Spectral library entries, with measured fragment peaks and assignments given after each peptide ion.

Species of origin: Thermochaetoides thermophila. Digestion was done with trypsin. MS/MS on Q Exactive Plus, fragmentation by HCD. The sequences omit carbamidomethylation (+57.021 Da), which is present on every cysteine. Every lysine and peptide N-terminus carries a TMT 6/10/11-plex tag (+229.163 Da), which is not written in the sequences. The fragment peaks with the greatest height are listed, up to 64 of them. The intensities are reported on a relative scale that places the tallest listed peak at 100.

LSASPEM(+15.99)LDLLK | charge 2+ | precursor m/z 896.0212
m/z = 136.075, ab = 1
m/z = 173.469, ab = 4
m/z = 230.170, ab = 12, ann = tag ion
m/z = 248.180, ab = 2
m/z = 315.258, ab = 4, ann = a1
m/z = 343.253, ab = 6, ann = b1
m/z = 376.275, ab = 11, ann = y1
m/z = 402.290, ab = 1, ann = a2
m/z = 430.285, ab = 5, ann = b2
m/z = 473.328, ab = 3, ann = a3
m/z = 475.342, ab = 1
m/z = 489.359, ab = 4, ann = y2
m/z = 501.322, ab = 6, ann = b3
m/z = 560.359, ab = 3, ann = a4
m/z = 570.344, ab = 1, ann = b4-H2O
m/z = 588.354, ab = 13, ann = b4
m/z = 602.443, ab = 11, ann = y3
m/z = 604.384, ab = 1
m/z = 604.821, ab = 1
m/z = 699.420, ab = 2
m/z = 717.469, ab = 3, ann = y4
m/z = 770.460, ab = 5
m/z = 786.457, ab = 2, ann = a6
m/z = 788.435, ab = 1
m/z = 814.449, ab = 3, ann = b6
m/z = 821.001, ab = 3
m/z = 828.981, ab = 5
m/z = 830.554, ab = 2, ann = y5
m/z = 855.015, ab = 4
m/z = 863.519, ab = 8
m/z = 863.948, ab = 2
m/z = 864.020, ab = 100, ann = prec-CH4SO(2+)
m/z = 887.015, ab = 3, ann = prec-H2O(2+)
m/z = 888.508, ab = 4
m/z = 913.590, ab = 3, ann = y6-CH4SO
m/z = 980.599, ab = 1
m/z = 1010.537, ab = 2
m/z = 1125.596, ab = 7, ann = b9-CH4SO
m/z = 1139.686, ab = 9, ann = y8-CH4SO
m/z = 1189.591, ab = 3, ann = b9
m/z = 1203.683, ab = 3, ann = y8
m/z = 1226.717, ab = 4, ann = y9-CH4SO
m/z = 1238.682, ab = 2, ann = b10-CH4SO
m/z = 1258.685, ab = 2
m/z = 1290.710, ab = 1, ann = y9
m/z = 1297.752, ab = 2, ann = y10-CH4SO
m/z = 1302.681, ab = 1, ann = b10
m/z = 1351.766, ab = 2, ann = b11-CH4SO
m/z = 1384.786, ab = 4, ann = y11-CH4SO
m/z = 1448.785, ab = 2, ann = y11
m/z = 1497.871, ab = 1
m/z = 1568.905, ab = 2
m/z = 1569.904, ab = 5
m/z = 1572.916, ab = 4
m/z = 1633.903, ab = 1
m/z = 1636.904, ab = 1
Certainty: very strong

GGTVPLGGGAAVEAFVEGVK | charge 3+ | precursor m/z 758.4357
m/z = 120.080, ab = 10, ann = imm. F
m/z = 171.112, ab = 7, ann = int LG
m/z = 173.462, ab = 5
m/z = 173.472, ab = 5
m/z = 183.149, ab = 5
m/z = 219.149, ab = 5
m/z = 229.118, ab = 12, ann = int VE
m/z = 230.170, ab = 15, ann = tag ion
m/z = 248.180, ab = 5
m/z = 274.187, ab = 9
m/z = 300.154, ab = 13, ann = int AVE
m/z = 321.193, ab = 13
m/z = 325.186, ab = 8, ann = int PLGG
m/z = 376.275, ab = 69, ann = y1
m/z = 377.736, ab = 7
m/z = 382.207, ab = 10, ann = int PLGGG
m/z = 406.246, ab = 11
m/z = 434.757, ab = 26
m/z = 445.260, ab = 10, ann = b3
m/z = 453.244, ab = 8, ann = int PLGGGA
m/z = 463.268, ab = 100
m/z = 474.321, ab = 4
m/z = 475.343, ab = 24, ann = y2
m/z = 498.786, ab = 83
m/z = 516.333, ab = 7, ann = a4
m/z = 524.282, ab = 7
m/z = 532.364, ab = 94, ann = y3
m/z = 534.305, ab = 55
m/z = 536.850, ab = 4
m/z = 544.328, ab = 89, ann = b4
m/z = 583.338, ab = 7
m/z = 583.839, ab = 17
m/z = 600.376, ab = 4
m/z = 600.880, ab = 5
m/z = 628.397, ab = 8
m/z = 643.397, ab = 9, ann = y4-H2O
m/z = 648.360, ab = 6
m/z = 648.862, ab = 6
m/z = 661.407, ab = 76, ann = y4
m/z = 664.408, ab = 6
m/z = 664.908, ab = 10
m/z = 682.333, ab = 4
m/z = 699.927, ab = 7
m/z = 700.427, ab = 11
m/z = 726.467, ab = 4, ann = a6
m/z = 727.466, ab = 12
m/z = 749.441, ab = 14
m/z = 752.393, ab = 7
m/z = 754.465, ab = 25, ann = b6
m/z = 760.475, ab = 42, ann = y5
m/z = 795.418, ab = 4
m/z = 811.487, ab = 11, ann = b7
m/z = 840.548, ab = 6
m/z = 868.507, ab = 8, ann = b8
m/z = 907.544, ab = 29, ann = y6
m/z = 925.529, ab = 16, ann = b9
m/z = 978.580, ab = 17, ann = y7
m/z = 996.566, ab = 26, ann = b10
m/z = 1067.604, ab = 35, ann = b11
m/z = 1107.623, ab = 17, ann = y8
m/z = 1166.672, ab = 7, ann = b12
m/z = 1206.689, ab = 5, ann = y9
m/z = 1295.713, ab = 5, ann = b13
m/z = 1366.754, ab = 4, ann = b14
Certainty: very strong

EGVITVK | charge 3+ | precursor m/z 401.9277
m/z = 155.118, ab = 1
m/z = 173.128, ab = 13, ann = int TV-CO
m/z = 173.467, ab = 1
m/z = 176.159, ab = 1
m/z = 187.144, ab = 1, ann = int IT-CO
m/z = 197.128, ab = 1, ann = int IT-H2O
m/z = 201.123, ab = 2, ann = int TV
m/z = 215.139, ab = 1, ann = int IT
m/z = 230.170, ab = 13, ann = tag ion
m/z = 244.157, ab = 1
m/z = 248.180, ab = 1
m/z = 331.217, ab = 2, ann = a1
m/z = 331.252, ab = 2
m/z = 359.212, ab = 9, ann = b1
m/z = 359.248, ab = 2, ann = y1-NH3
m/z = 365.220, ab = 2
m/z = 375.272, ab = 3
m/z = 376.275, ab = 83, ann = y1
m/z = 386.259, ab = 1, ann = y5-NH3(2+)
m/z = 388.238, ab = 4, ann = a2
m/z = 391.751, ab = 2
m/z = 415.227, ab = 1
m/z = 416.233, ab = 52, ann = b2
m/z = 474.340, ab = 1
m/z = 475.343, ab = 41, ann = y2
m/z = 486.303, ab = 2
m/z = 487.307, ab = 52, ann = a3
m/z = 514.297, ab = 3
m/z = 515.302, ab = 100, ann = b3
m/z = 532.366, ab = 2
m/z = 558.380, ab = 2, ann = y3-H2O
m/z = 575.388, ab = 1
m/z = 576.391, ab = 38, ann = y3
m/z = 586.375, ab = 2
m/z = 600.391, ab = 6, ann = a4
m/z = 628.386, ab = 23, ann = b4
m/z = 685.397, ab = 1
m/z = 689.477, ab = 1, ann = y4
m/z = 701.439, ab = 1, ann = a5
m/z = 711.423, ab = 10, ann = b5-H2O
m/z = 729.434, ab = 5, ann = b5
Certainty: very strong